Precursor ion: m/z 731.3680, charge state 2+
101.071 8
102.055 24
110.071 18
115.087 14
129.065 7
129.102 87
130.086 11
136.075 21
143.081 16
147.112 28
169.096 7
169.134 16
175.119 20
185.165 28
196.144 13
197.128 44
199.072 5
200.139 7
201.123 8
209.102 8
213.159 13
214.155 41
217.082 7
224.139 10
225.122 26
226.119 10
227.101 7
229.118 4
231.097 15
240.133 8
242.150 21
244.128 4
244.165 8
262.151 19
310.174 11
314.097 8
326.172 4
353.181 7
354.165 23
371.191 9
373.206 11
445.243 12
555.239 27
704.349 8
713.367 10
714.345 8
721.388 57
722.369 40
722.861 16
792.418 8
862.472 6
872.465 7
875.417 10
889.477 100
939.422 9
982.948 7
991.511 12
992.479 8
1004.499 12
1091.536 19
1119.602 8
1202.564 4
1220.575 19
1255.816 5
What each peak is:
ion	m/z
a(1)	101.071
immonium E	102.055
y(1)-H2O	129.102
y(1)-NH3	130.086
immonium Y	136.075
y(1)	147.112
internal PA	169.096
internal ES-H2O	199.072
internal SL	201.123
a(2)	214.155
internal ES	217.082
b(2)-H2O	224.139
b(2)-NH3	225.122
b(2)	242.150
y(2)	310.174
b(3)-H2O	353.181
b(3)-NH3	354.165
b(3)	371.191
y(8)²⁺	445.243
b(5)-H2O	555.239
y(6)-NH3	704.349
y(6)	721.388
precursor-H2O²⁺	722.369
precursor-NH3²⁺	722.861
y(7)	792.418
y(8)	889.477
y(9)	1004.499
y(10)	1091.536
y(11)-H2O	1202.564
y(11)	1220.575
Top candidate: QLESDPAPNSLYK [99%]
Mods: none
Formula: C64H100N16O23
Precursor mass error: +4.6 ppm
Share of listed intensity explained: 63%
Bonds covered: 8 of 12
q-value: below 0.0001
Measured neutral mass: 1460.721 Da

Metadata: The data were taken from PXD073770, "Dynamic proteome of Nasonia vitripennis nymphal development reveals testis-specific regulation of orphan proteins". The specimen is from Nasonia vitripennis. Enzyme used for proteolysis: trypsin. The experiment used Q Exactive HF as its mass spectrometer.